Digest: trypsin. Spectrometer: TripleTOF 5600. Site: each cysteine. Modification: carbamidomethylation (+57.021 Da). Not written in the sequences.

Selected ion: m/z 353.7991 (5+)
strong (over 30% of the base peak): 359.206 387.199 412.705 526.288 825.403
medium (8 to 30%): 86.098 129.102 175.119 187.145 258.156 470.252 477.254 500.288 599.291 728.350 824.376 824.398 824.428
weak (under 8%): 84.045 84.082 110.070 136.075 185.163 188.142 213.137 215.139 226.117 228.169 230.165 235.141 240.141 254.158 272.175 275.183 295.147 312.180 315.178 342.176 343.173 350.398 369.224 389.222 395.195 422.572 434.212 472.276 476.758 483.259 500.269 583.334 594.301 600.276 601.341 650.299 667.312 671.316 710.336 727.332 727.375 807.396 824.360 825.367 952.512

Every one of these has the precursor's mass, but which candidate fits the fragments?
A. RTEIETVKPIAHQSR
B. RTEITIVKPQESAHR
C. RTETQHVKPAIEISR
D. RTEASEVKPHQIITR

Answer: B
b and y ions matched: 5 for A, 14 for B, 3 for C and 3 for D.

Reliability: 0.99
Fragment assignments: 387.20 [b3]; 412.71 [y7 2+]; 359.21 [a3]; 526.29 [y9 2+]; 500.29 [b4]; 86.10 [L/I immonium]; 187.15 [int IT-CO]; 470.25 [y4]; 824.40 [y7]; 599.29 [y5]; 258.16 [b2]; 175.12 [y1]; 422.57 [y11 3+]; 228.17 [int VK]; 215.14 [int IT]; 226.12 [int PQ]; 476.76 [y8 2+]; 312.18 [y2]; 601.34 [b5]; 710.34 [y6-NH3]; 295.15 [y2-NH3]; 84.08 [K-NH3 immonium]; 350.40 [parent-NH3 5+]; 483.26 [b4-NH3]; 110.07 [H immonium]; 84.05 [E-H2O immonium]; 952.51 [y8]; 240.14 [b2-H2O]; 230.17 [a2]